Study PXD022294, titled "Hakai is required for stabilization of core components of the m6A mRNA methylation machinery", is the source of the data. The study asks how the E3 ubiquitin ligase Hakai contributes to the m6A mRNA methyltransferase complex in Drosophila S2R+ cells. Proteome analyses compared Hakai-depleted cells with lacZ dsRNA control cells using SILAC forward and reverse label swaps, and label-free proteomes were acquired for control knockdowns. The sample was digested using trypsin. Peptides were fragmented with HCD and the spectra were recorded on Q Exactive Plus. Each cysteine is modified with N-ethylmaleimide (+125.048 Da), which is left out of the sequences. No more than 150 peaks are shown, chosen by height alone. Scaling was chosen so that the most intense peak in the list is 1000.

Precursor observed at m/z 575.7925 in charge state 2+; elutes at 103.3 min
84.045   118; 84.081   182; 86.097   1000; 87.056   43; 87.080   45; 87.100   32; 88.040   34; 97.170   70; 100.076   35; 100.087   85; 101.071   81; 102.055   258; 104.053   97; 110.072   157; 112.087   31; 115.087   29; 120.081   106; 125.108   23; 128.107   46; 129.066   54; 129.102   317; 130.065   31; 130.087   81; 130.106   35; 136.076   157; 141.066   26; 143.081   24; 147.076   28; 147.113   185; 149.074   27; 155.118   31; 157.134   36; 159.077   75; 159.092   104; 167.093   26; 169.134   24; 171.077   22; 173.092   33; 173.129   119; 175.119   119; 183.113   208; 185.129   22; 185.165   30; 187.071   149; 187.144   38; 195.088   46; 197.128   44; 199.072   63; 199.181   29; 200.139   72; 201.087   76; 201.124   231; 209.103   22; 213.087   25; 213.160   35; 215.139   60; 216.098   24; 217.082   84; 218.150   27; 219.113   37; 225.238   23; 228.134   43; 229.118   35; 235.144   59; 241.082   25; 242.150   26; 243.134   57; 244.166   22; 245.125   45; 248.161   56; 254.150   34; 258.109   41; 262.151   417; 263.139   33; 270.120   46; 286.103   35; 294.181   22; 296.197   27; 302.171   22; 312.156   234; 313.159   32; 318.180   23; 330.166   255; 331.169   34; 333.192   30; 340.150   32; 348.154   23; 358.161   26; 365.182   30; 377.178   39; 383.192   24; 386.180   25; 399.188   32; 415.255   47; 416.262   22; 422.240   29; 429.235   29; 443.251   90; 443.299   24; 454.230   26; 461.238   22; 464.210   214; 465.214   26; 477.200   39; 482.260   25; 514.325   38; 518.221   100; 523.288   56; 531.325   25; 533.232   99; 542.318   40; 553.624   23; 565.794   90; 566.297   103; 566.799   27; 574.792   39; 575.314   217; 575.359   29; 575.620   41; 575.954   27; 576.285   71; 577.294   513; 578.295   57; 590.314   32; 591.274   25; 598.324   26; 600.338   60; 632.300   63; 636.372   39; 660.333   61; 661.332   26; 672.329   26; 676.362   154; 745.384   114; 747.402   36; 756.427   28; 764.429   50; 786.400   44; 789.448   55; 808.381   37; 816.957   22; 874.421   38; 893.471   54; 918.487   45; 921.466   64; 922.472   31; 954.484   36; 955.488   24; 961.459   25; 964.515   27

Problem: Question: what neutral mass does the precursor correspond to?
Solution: Neutral mass: 1149.570 Da; formula: (m/z − 1.00728) × 2.

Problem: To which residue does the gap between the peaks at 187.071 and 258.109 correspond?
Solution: The two peaks differ by 71.038; this matches alanine (A), residue mass 71.037.

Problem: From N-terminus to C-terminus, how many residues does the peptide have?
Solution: Length: 10 residues.

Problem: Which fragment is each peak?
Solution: y1 +K = 147.113; y2 +F = 294.181; y3 +Q = 422.240; y4 +T = 523.288; y5 +L = 636.372; y6 +Q = 764.429; y7 +E = 893.471; y8 +A = 964.515; b2 +DA = 187.071; b3 +A = 258.109; y1-H2O = 129.102; y1-NH3 = 130.087; y6-NH3 = 747.402; a1 = 88.040; a2 = 159.077; Imm-E-H2O = 84.045; Imm-K-NH3 = 84.081; Imm-L/I = 86.097; Imm-Q = 101.071; Imm-E = 102.055; Imm-F = 120.081; Imm-L/I M+1 = 87.100; y1-H2O M+1 = 130.106

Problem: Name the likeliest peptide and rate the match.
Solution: DAAEQLTQFK, 0.99

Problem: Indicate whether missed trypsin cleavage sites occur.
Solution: There are none.